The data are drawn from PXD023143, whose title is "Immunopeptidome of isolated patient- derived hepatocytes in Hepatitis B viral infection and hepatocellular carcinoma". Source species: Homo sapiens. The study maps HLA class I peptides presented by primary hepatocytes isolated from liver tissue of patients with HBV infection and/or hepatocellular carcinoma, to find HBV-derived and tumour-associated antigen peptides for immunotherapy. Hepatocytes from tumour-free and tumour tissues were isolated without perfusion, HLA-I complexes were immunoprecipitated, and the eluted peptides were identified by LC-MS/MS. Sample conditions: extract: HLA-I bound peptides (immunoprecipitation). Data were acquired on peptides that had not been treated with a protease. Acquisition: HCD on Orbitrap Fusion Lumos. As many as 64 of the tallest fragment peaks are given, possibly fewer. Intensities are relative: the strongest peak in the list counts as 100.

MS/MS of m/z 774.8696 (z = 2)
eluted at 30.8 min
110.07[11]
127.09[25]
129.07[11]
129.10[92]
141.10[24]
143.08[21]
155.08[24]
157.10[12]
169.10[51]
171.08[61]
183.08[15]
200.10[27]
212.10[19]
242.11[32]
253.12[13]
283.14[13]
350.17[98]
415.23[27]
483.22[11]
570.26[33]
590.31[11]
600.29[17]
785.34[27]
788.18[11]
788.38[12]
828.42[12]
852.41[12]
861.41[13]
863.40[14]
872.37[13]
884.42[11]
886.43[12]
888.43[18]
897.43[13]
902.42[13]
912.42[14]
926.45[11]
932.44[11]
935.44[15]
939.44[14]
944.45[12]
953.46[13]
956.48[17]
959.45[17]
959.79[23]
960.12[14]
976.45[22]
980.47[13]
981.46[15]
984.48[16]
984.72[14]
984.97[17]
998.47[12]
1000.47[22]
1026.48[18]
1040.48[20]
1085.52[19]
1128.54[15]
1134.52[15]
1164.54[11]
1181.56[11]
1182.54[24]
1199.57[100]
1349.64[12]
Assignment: AQKSPTNTQENPAY
Est. probability: 99%
Mods: none
Formula: C65H101N19O25
Theoretical neutral mass: 1547.7216 Da
Precursor error: +2.0 ppm
Share of listed intensity explained: 30%
Cleavages seen: 7 of 13
Protein: Peroxisomal acyl-coenzyme A oxidase 2 (ACOX2, Q99424)
Position in protein: 653-666
Protein's organism: Homo sapiens
Measured neutral mass: 1547.725 Da
Order not fixed by the main ion series: A1-Q2, K3-S4, P5-T8, A13-Y14
Peak labels:
253.12,y2
350.17,y3
1349.64,y12
200.10,b2
415.23,b4
828.42,b8
956.48,b9
1085.52,b10
1199.57,b11
600.29,b11^2
183.08,b2-NH3
1181.56,b11-H2O
1182.54,b11-NH3
283.14,int NPA